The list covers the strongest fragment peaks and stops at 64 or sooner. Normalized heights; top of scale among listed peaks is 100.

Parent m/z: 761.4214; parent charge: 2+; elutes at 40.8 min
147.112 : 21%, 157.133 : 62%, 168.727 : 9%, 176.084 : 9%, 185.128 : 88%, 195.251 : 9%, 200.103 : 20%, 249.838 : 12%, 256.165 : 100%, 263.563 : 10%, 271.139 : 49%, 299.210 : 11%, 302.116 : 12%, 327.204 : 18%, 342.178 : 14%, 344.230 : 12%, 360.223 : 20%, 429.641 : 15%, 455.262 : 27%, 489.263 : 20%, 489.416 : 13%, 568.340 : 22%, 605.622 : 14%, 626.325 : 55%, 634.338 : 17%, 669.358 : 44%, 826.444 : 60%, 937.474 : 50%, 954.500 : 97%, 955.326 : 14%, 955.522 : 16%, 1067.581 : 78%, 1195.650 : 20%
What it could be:
#1 ALAAQLQSIHENVK, probability 0.99
Molecular formula: C66H112N20O21; From protein: Nucleoporin p58/p45 (NUP58, Q9BVL2); Protein positions: 398-411; Taxon: Homo sapiens; Observed mass: 1520.828 Da; Residues the ladder does not order: A1-L2, S8-I9, N12-V13
Peak annotations:
- 147.112: y(1)+
- 157.133: a(2)+
- 185.128: b(2)+
- 200.103: internal-AQ
- 256.165: b(3)+
- 271.139: internal-AAQ
- 299.210: a(4)+
- 327.204: b(4)+
- 360.223: y(3)+
- 455.262: b(5)+
- 489.263: y(4)+
- 568.340: b(6)+
- 626.325: y(5)+
- 669.358: y(12)++
- 826.444: y(7)+
- 937.474: y(8)-NH3+
- 954.500: y(8)+
- 1067.581: y(9)+
- 1195.650: y(10)+

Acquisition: The sample comes from Homo sapiens. Ions fragmented via HCD.